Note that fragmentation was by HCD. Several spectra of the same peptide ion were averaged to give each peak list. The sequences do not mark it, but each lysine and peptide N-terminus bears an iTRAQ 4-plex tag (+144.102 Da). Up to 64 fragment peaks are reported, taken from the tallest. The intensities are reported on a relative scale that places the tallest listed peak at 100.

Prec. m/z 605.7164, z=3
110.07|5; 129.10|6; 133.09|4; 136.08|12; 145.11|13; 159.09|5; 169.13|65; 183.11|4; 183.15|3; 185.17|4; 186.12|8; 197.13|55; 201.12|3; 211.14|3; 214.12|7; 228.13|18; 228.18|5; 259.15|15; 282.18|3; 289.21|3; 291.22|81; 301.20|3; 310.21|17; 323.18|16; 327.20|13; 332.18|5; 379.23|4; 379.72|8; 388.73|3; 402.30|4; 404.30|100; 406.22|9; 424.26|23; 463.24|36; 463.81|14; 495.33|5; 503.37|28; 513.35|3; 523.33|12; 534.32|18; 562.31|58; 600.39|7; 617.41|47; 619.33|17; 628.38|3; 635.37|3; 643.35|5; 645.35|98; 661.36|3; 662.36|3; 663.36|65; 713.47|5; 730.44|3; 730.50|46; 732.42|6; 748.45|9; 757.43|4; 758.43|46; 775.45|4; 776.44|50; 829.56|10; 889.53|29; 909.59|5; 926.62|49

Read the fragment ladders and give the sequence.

The precursor at m/z 605.7164, charge 3+, has a neutral mass of 1814.127 Da.

y ions: C-terminus first, starting mass water plus a proton (19.018):
y1 291.22: +272.20 = K(+144.10)
y2 404.30: +113.08 = L/I
y3 503.37: +99.07 = V
y4 617.41: +114.04 = N
y5 730.50: +113.09 = L/I
y6 829.56: +99.06 = V
y7 926.62: +97.06 = P
Last y ion to MH+: 888.51 = an open gap

b series, read from the N-terminus, beginning at a proton (1.007):
b1 259.15: +258.14 = N with the terminal +144.10
b2 406.22: +147.07 = F
b3 463.24: +57.02 = G
b4 562.31: +99.07 = V
b5 663.36: +101.05 = T
b6 776.44: +113.08 = L/I
b7 889.53: +113.09 = L/I

The peptide matched here is NFGVTLIPVLNVLK; its mass is calculated as 1814.127 Da. Caveat: nothing in these steps tells L from I.

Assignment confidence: 99%
Fragment assignments: 145.11 cleaved tag, 169.13 PV-CO internal, 183.11 VT-H2O internal, 183.15 IP-CO internal, 186.12 NV-CO internal, 197.13 PV internal, 201.12 VT internal, 211.14 IP internal, 214.12 NV internal, 228.13 LN internal, 259.15 b1, 291.22 y1, 310.21 IPV internal, 327.20 VLN internal, 404.30 y2, 406.22 b2, 424.26 PVLN internal, 463.24 b3, 463.81 y7^2, 503.37 y3, 523.33 PVLNV internal, 534.32 a4, 562.31 b4, 600.39 y4-NH3, 617.41 y4, 635.37 a5, 645.35 b5-H2O, 663.36 b5, 713.47 y5-NH3, 730.50 y5, 748.45 a6, 758.43 b6-H2O, 776.44 b6, 829.56 y6, 889.53 b7, 909.59 y7-NH3, 926.62 y7